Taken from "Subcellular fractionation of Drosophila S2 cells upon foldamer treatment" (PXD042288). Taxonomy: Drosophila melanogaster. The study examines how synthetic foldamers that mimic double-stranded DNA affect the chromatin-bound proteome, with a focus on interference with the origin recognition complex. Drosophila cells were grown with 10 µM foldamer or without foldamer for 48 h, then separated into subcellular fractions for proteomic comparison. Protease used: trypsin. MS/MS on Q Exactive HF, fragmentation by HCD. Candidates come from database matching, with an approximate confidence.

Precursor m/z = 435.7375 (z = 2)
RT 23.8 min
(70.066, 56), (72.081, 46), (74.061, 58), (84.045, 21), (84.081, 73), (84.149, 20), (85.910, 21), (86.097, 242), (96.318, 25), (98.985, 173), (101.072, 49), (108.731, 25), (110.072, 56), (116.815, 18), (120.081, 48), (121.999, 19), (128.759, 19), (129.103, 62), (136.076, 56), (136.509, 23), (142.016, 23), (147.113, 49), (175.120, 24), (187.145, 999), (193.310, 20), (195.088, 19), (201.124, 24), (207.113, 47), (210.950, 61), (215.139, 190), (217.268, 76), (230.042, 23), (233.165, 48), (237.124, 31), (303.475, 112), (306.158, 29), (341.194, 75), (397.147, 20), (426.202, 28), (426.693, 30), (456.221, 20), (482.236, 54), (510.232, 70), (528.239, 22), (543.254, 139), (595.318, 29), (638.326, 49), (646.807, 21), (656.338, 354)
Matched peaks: a1 (74.061), Imm-K-NH3 (84.081), Imm-L/I (86.097), Imm-H (110.072), y1-H2O (129.103), y1 (147.113), a2 (187.145), GH internal (195.088), LS internal (201.124), b2 (215.139), y3 (341.194), SDGH internal (397.147), y4 (456.221), y5 (543.254), y6-H2O (638.326), y6 (656.338)
Putative peptide: TILSDGHK (near certain, 99%)
Formula: C37H63N11O13
Precursor mass error: -0.3 ppm
Explained intensity: 64%
Backbone bonds with an ion: 5 of 7
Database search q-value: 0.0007
From protein: Probable cytosolic iron-sulfur protein assembly protein Ciao1 (Ciao1, Q7K1Y4)
Taxon: Drosophila melanogaster